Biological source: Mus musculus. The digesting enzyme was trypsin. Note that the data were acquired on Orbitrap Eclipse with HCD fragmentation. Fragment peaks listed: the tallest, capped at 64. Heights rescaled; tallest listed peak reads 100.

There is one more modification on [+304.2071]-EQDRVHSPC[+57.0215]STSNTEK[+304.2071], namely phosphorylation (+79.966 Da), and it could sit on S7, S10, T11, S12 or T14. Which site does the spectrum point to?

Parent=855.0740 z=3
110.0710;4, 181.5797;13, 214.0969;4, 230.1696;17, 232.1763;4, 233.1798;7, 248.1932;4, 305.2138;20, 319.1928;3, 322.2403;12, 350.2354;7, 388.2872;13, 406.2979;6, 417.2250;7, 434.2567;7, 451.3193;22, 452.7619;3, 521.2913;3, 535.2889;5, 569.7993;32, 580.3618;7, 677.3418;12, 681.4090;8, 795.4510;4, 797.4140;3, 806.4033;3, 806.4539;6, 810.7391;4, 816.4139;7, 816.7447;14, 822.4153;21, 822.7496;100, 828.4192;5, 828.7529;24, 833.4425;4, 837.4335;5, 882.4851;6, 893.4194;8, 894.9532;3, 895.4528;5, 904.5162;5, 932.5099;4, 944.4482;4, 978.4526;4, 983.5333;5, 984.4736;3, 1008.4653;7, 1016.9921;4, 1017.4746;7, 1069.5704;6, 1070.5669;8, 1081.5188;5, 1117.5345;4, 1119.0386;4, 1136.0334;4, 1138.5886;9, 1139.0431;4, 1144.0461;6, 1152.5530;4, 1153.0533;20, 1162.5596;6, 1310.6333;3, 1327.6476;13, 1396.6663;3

y7 at 1070.5669 and y9 at 1327.6476: consistent with S7, not with S10. It is S7, and not T11, that fits y6 at 983.5333, y7 at 1070.5669 and y9 at 1327.6476. The ion evidence from y5 at 882.4851, y7 at 1070.5669 and y9 at 1327.6476 matches a modified S7 and not a modification on S12. Localized to S7: [+304.2071]-EQDRVHS[+79.9663]PC[+57.0215]STSNTEK[+304.2071].

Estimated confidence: 99%
What each peak is:
| m/z | ion |
|---|---|
| 110.0710 | H immonium |
| 305.2138 | tag ion |
| 417.2250 | b4++ |
| 434.2567 | b1 |
| 451.3193 | y1 |
| 535.2889 | b6++ |
| 569.7993 | b7-H3PO4++ |
| 580.3618 | y2 |
| 677.3418 | b3 |
| 681.4090 | y3 |
| 795.4510 | y4 |
| 816.4139 | b4-NH3 |
| 822.4153 | precursor-H3PO4+++ |
| 833.4425 | b4 |
| 882.4851 | y5 |
| 894.9532 | y13-H3PO4++ |
| 895.4528 | y13-H3PO4++ isotope |
| 904.5162 | a5 |
| 932.5099 | b5 |
| 983.5333 | y6 |
| 1069.5704 | b6 |
| 1070.5669 | y7 |
| 1138.5886 | b7-H3PO4 |
| 1327.6476 | y9 |
| 1396.6663 | y10-H3PO4 |